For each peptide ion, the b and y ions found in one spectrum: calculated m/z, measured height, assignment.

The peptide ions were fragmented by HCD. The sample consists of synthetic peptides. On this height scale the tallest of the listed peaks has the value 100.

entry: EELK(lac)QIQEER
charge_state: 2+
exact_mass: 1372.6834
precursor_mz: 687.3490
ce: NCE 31
mz: [175.1190,259.0925,304.1616,337.6770,372.1765,433.2041,501.7644,558.3064,561.2627,572.2926,600.2932,674.3468,802.4053,1002.5214,1115.6055,1244.6481]
intensity: [36,50,32,1,10,33,12,7,58,8,1,64,100,47,16,1]
annotation: ["y1","b2","y2","y5++","b3","y3","y7++","y8++","y4","b4","b9++","y5","y6","y7","y8","y9"]

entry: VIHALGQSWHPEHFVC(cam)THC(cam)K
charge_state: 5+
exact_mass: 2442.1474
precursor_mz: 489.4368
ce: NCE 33
mz: [147.1128,213.1598,307.1435,350.2187,353.1440,402.6782,421.2558,438.8621,444.2024,476.2124,484.5484,534.3398,544.7419,545.2501,575.5855,591.3613,609.2631,657.7896,705.2807,726.3190,804.3491,862.8746,951.4175,955.4147,1088.4764,1314.5718]
intensity: [29,7,66,95,17,15,49,14,34,18,46,15,45,54,9,22,12,100,90,32,55,10,35,26,20,32]
annotation: ["y1","b2","y2","b3","y5++","y6++","b4","y10+++","y3","y7++","y11+++","b5","y8++","y4","y13+++","b6","y9++","y10++","y5","y11++","y6","y13++","y7","y15++","y8","y10"]

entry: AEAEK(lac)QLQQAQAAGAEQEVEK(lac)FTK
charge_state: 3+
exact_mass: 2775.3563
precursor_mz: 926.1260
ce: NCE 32
mz: [147.1128,201.0870,248.1605,272.1241,298.1761,301.1450,365.1743,395.2289,412.2316,421.7163,476.7529,485.7456,549.7749,585.2935,595.3450,601.2828,605.3035,640.8221,649.3228,669.3328,684.8413,704.8514,720.3599,724.3876,729.3414,748.8706,823.4560,842.4254,848.9105,952.4986,970.4840,1024.5184,1080.5571,1088.5476,1091.5166,1098.5426,1169.5797,1188.6057,1191.5746,1209.5997,1280.6368,1297.6383,1337.6583,1368.6754,1408.6954,1439.7125,1479.7325,1496.7340,1567.7711,1607.7911,1678.8282,1696.8137]
intensity: [63,93,61,56,8,23,21,71,6,17,5,6,37,69,81,80,5,16,19,26,71,7,7,92,48,5,72,53,1,85,55,9,62,1,7,40,28,6,18,33,21,4,100,11,60,2,27,1,1,3,6,2]
annotation: ["y1","b2","y2","b3","y4++","b5++","b6++","y3","y6++","b7++","y7++","b8++","b9++","b10++","y4","b5","y9++","y10++","b11++","y11++","b12++","y12++","b13++","y5","b6","b14++","y6","b7","b16++","y7","b8","y18++","y8","y19++","b20++","b9","b10","y20++","b21++","y9","y10","b11","y11","b12","y12","b13","y13","b14","b15","y14","y15","b16"]

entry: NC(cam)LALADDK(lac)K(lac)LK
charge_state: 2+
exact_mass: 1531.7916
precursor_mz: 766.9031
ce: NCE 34
mz: [147.1128,260.1969,460.3130,660.4291,775.4560,890.4829,961.5201,1074.6041,1145.6412,1258.7253]
intensity: [51,15,38,35,27,48,100,83,88,36]
annotation: ["y1","y2","y3","y4","y5","y6","y7","y8","y9","y10"]

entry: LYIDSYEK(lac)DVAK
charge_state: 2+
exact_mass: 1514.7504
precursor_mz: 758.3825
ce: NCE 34
mz: [147.1128,218.1499,277.1547,317.2183,390.2387,432.2453,505.2657,632.3614,761.4039,924.4673,1011.4993,1126.5262,1239.6104,1402.6737]
intensity: [14,14,100,14,2,23,2,32,28,23,52,97,69,9]
annotation: ["y1","y2","b2","y3","b3","y4","b4","y5","y6","y7","y8","y9","y10","y11"]

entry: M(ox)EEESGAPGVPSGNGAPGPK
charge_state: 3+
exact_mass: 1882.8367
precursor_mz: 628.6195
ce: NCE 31
mz: [147.1128,244.1656,277.0853,301.1870,398.2398,406.1279,441.2274,526.2984,535.1705,603.3173,622.2025,640.3413,679.2239,697.3628,750.2610,784.3948,804.3867,868.9080,881.4476,904.3353,980.5160,1003.4037]
intensity: [51,8,9,8,51,6,70,14,6,2,1,2,6,22,28,10,1,1,100,8,2,11]
annotation: ["y1","y2","b2","y3","y4","b3","y10++","y6","b4","y14++","b5","y7","b6","y8","b7","y9","y18++","y19++","y10","b9","y11","b10"]

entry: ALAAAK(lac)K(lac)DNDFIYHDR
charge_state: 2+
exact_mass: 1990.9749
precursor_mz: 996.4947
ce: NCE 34
mz: [175.1190,185.1284,256.1656,290.1459,327.2027,398.2398,427.2048,590.2681,703.3522,850.4206,965.4476,1079.4905,1194.5175,1394.6335,1594.7496,1665.7867]
intensity: [38,57,77,28,45,25,50,86,21,43,22,53,100,86,49,27]
annotation: ["y1","b2","b3","y2","b4","b5","y3","y4","y5","y6","y7","y8","y9","y10","y11","y12"]

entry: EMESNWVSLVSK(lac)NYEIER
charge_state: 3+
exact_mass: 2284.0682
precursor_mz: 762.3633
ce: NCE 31
mz: [175.1190,209.1264,261.0904,304.1616,355.1794,390.1329,412.2009,417.2456,477.1650,512.2589,546.2882,555.7749,591.2079,605.3091,661.8512,705.3672,709.3515,777.2872,823.3945,870.4009,876.3557,963.3876,1023.5106,1076.4717,1110.5426,1175.5402,1209.6110,1262.5721,1322.6951,1409.7271,1508.7955]
intensity: [27,1,5,26,7,6,3,23,1,9,29,10,1,8,3,2,23,13,67,1,4,5,29,6,100,3,29,1,4,20,4]
annotation: ["y1","y3++","b2","y2","y5++","b3","y6++","y3","b4","y7++","y4","y8++","b5","y9++","y10++","y11++","y5","b6","y6","b14++","b7","b8","y7","b9","y8","b10","y9","b11","y10","y11","y12"]

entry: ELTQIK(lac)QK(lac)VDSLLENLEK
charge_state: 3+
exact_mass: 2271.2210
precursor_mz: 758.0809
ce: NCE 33
mz: [147.1128,243.1339,276.1554,344.1816,389.2395,472.2402,503.2824,530.7797,585.3243,632.3250,744.4012,745.4091,785.4404,858.4931,913.4989,945.5251,1060.5521,1063.5649,1113.6150,1159.6205,1212.6835,1359.7366,1487.7952]
intensity: [11,29,16,5,15,20,34,2,21,47,2,73,15,19,17,37,100,2,12,36,4,11,4]
annotation: ["y1","b2","y2","b3","y3","b4","y4","y9++","b5","y5","y12++","y6","b6","y7","b7","y8","y9","b17++","b8","y10","b9","y11","y12"]

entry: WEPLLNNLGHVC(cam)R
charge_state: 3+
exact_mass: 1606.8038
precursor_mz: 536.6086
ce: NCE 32
mz: [175.1190,316.1292,335.1496,428.2163,434.2180,485.2378,541.7798,571.2769,598.3218,628.2984,637.3380,639.3501,646.8483,711.3695,741.3824,855.4254,969.4683,1082.5524,1195.6365]
intensity: [58,35,30,1,23,23,20,11,33,82,3,7,100,8,10,8,31,16,2]
annotation: ["y1","b2","y2","y7++","y3","y8++","y9++","y4","y10++","y5","b11++","b5","y11++","y12++","y6","y7","y8","y9","y10"]

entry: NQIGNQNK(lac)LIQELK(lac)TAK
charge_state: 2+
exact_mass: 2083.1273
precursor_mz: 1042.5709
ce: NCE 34
mz: [147.1128,218.1499,243.1088,319.1976,356.1928,413.2143,519.3137,527.2573,632.3978,658.3952,761.4404,889.4989,1002.5830,1115.6670,1315.7832,1429.8260,1728.9491]
intensity: [25,13,100,25,27,9,25,6,16,10,15,30,44,32,16,11,14]
annotation: ["y1","y2","b2","y3","b3","b4","y4","b5","y5","y10++","y6","y7","y8","y9","y10","y11","y14"]

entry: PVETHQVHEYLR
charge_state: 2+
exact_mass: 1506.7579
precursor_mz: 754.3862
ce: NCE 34
mz: [175.1190,197.1284,326.1711,451.2664,541.2805,580.3090,656.3256,692.3362,717.3679,816.4363,944.4948,1081.5537,1182.6014,1311.6440,1410.7124]
intensity: [100,46,38,25,29,25,22,18,66,74,78,54,35,42,16]
annotation: ["y1","b2","b3","y3","y8++","y4","y10++","b6","y5","y6","y7","y8","y9","y10","y11"]